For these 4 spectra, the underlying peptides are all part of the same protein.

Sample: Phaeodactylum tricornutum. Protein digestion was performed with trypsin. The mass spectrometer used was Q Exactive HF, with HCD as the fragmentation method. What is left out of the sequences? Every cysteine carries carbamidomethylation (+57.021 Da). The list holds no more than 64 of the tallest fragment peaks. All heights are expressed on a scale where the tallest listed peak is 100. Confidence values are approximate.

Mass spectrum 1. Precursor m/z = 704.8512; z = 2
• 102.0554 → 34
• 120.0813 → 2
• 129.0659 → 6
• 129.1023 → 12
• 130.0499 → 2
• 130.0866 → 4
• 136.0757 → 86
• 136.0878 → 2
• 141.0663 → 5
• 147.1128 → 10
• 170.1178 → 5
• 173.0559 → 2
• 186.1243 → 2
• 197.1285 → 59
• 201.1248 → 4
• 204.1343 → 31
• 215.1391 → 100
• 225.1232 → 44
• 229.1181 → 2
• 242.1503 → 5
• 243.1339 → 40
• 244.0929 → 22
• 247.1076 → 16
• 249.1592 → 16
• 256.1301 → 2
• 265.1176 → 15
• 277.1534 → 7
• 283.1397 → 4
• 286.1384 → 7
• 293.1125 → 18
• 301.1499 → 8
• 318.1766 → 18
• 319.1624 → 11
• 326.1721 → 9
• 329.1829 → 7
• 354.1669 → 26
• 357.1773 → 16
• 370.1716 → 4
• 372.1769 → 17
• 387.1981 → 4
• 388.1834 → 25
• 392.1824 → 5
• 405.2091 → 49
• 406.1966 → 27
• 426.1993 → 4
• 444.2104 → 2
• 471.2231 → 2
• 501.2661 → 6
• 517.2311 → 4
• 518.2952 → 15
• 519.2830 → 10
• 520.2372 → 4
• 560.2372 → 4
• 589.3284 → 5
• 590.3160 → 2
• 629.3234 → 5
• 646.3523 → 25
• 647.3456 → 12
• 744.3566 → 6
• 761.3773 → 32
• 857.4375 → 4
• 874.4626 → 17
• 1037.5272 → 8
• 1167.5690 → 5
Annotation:
147.1128  y1
204.1343  y2
318.1766  y3
405.2091  y4
518.2952  y5
589.3284  y6
646.3523  y7
761.3773  y8
874.4626  y9
1037.5272  y10
243.1339  b2
372.1769  b3
129.1023  y1-H2O
130.0866  y1-NH3
186.1243  y2-H2O
301.1499  y3-NH3
387.1981  y4-H2O
388.1834  y4-NH3
501.2661  y5-NH3
629.3234  y7-NH3
744.3566  y8-NH3
857.4375  y9-NH3
225.1232  b2-H2O
354.1669  b3-H2O
517.2311  b4-H2O
102.0554  a1
215.1391  a2
129.0659  internal-GA
173.0559  internal-DG
201.1248  internal-IS
229.1181  internal-LD
242.1503  internal-GAI
244.0929  internal-DGA
249.1592  internal-YL-CO
265.1176  internal-EY-CO
277.1534  internal-YL
286.1384  internal-LDG
293.1125  internal-EY
329.1829  internal-GAIS
357.1773  internal-LDGA
392.1824  internal-YLD
406.1966  internal-LEY
519.2830  internal-LEYL
136.0757  imm(Y)
Best hit: ELEYLDGAISNGK
Chance of being right: 0.99

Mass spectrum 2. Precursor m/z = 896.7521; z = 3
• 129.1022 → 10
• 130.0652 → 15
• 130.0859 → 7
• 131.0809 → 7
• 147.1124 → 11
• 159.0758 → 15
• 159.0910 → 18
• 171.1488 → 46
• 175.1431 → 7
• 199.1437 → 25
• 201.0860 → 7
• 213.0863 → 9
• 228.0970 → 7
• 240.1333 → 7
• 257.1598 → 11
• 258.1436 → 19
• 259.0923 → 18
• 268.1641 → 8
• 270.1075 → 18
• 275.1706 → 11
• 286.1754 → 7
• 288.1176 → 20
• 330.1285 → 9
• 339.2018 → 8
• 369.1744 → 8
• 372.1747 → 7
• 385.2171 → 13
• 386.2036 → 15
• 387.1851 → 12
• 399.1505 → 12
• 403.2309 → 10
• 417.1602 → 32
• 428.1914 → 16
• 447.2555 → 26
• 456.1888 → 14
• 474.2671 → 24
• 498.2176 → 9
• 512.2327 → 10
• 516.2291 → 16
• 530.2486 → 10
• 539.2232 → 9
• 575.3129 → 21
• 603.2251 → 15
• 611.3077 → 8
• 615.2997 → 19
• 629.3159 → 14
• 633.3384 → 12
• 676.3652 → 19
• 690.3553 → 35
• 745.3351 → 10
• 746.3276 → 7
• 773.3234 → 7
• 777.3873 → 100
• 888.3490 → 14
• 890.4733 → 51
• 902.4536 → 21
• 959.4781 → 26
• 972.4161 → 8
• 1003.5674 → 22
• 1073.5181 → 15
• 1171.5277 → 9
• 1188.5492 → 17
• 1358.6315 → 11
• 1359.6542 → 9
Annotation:
147.1124  y1
275.1706  y2
403.2309  y3
474.2671  y4
575.3129  y5
676.3652  y6
902.4536  y8
959.4781  y9
1073.5181  y10
1188.5492  y11
199.1437  b2
286.1754  b3
615.2997  b6
129.1022  y1-H2O
130.0859  y1-NH3
257.1598  y2-H2O
258.1436  y2-NH3
385.2171  y3-H2O
386.2036  y3-NH3
1171.5277  y11-NH3
972.4161  y18-NH3(2+)
268.1641  b3-H2O
339.2018  b4-H2O
171.1488  a2
270.1075  internal-PDG
288.1176  internal-SAE
330.1285  internal-AEE
372.1747  internal-EEI
387.1851  internal-VSAE
417.1602  internal-SAEE
456.1888  internal-PDGW
603.2251  internal-PDGWM[Oxidation]
159.0910  imm(W)
Best hit: VVSAEEIPDGWM[Oxidation]GLDNGPETTAQQK
Chance of being right: 0.99

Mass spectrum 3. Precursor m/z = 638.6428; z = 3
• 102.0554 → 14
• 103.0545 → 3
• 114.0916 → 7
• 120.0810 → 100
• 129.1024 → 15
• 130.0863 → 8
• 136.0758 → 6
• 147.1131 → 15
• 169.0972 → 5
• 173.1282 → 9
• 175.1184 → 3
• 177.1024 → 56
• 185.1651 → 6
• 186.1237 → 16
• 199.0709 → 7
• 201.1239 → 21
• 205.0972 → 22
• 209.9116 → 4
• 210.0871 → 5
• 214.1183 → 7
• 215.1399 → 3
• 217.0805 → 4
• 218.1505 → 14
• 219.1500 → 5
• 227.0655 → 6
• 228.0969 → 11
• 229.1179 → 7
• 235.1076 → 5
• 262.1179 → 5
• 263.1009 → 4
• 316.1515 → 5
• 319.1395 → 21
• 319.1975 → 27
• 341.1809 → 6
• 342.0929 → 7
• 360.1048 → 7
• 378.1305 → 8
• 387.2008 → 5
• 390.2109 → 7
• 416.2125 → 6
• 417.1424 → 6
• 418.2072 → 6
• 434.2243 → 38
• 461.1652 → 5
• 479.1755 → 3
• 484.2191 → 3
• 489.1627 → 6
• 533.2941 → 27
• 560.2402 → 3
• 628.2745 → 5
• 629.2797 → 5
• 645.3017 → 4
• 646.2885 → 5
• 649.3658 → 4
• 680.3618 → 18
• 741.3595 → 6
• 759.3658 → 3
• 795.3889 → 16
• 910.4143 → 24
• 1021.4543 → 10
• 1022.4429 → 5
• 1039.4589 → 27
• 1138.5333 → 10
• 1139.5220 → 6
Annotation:
147.1131  y1
218.1505  y2
319.1975  y3
434.2243  y4
533.2941  y5
680.3618  y6
795.3889  y7
910.4143  y8
1039.4589  y9
1138.5333  y10
205.0972  b2
319.1395  b3
418.2072  b4
129.1024  y1-H2O
130.0863  y1-NH3
201.1239  y2-NH3
416.2125  y4-H2O
1021.4543  y9-H2O
645.3017  b7-H2O
646.2885  b7-NH3
759.3658  b8-NH3
177.1024  a2
390.2109  a4
186.1237  internal-NV-CO
199.0709  internal-DT-H2O
214.1183  internal-NV
217.0805  internal-DT
229.1179  internal-VE
235.1076  internal-DF-CO
262.1179  internal-FN
263.1009  internal-DF
316.1515  internal-VDT
342.0929  internal-EDD-H2O
360.1048  internal-EDD
378.1305  internal-DDF
102.0554  imm(E)
120.0810  imm(F)
Best hit: GFNVGTSLVEDDFVDTAK
Chance of being right: 0.99

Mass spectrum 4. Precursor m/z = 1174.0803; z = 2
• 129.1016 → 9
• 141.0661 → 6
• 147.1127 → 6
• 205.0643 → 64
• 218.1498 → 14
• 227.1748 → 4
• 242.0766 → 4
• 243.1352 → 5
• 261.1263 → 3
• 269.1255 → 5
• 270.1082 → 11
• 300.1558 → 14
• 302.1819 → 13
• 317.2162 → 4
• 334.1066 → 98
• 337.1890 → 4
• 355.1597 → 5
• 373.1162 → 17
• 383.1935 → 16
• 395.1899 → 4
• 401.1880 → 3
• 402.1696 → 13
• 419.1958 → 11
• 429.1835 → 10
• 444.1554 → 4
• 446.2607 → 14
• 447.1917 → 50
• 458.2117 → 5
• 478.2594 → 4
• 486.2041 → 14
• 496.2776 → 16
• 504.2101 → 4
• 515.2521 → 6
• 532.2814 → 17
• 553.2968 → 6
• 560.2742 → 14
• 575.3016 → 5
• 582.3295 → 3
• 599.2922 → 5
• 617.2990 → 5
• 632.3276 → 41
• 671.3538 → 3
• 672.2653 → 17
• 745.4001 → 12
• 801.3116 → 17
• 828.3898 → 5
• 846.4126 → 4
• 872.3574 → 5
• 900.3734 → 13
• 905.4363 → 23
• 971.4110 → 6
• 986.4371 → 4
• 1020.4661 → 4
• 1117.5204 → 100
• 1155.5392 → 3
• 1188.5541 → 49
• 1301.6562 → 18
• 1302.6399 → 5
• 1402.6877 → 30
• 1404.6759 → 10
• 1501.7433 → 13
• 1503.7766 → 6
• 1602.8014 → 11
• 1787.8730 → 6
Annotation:
147.1127  y1
218.1498  y2
317.2162  y3
446.2607  y4
575.3016  y5
632.3276  y6
745.4001  y7
905.4363  y8
1020.4661  y9
1117.5204  y10
1188.5541  y11
1301.6562  y12
1402.6877  y13
1501.7433  y14
1602.8014  y15
1787.8730  y17
205.0643  b2
334.1066  b3
447.1917  b4
560.2742  b5
617.2990  b6
846.4126  b8
129.1016  y1-H2O
141.0661  b2-CH4SO
270.1082  b3-CH4SO
383.1935  b4-CH4SO
429.1835  b4-H2O
496.2776  b5-CH4SO
553.2968  b6-CH4SO
599.2922  b6-H2O
828.3898  b8-H2O
419.1958  a4
532.2814  a5
227.1748  internal-LL
243.1352  internal-EL
300.1558  internal-GEL
373.1162  internal-PDC
444.1554  internal-APDC
486.2041  internal-PDCI
672.2653  internal-PDCIGE
Best hit: M[Oxidation]GELLGQTVTLAPDCIGEEVAK
Chance of being right: 0.99

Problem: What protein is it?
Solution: Phosphoglycerate kinase (PGK1, Q9M7P7).

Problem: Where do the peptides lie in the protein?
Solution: MGELLGQTVTLAPDCIGEEVAK (123-144), ELEYLDGAISNGK (218-230), GFNVGTSLVEDDFVDTAK (274-291), VVSAEEIPDGWMGLDNGPETTAQQK (324-348).

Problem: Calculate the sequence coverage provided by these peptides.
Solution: Of 441 residues, they cover 78 (18%).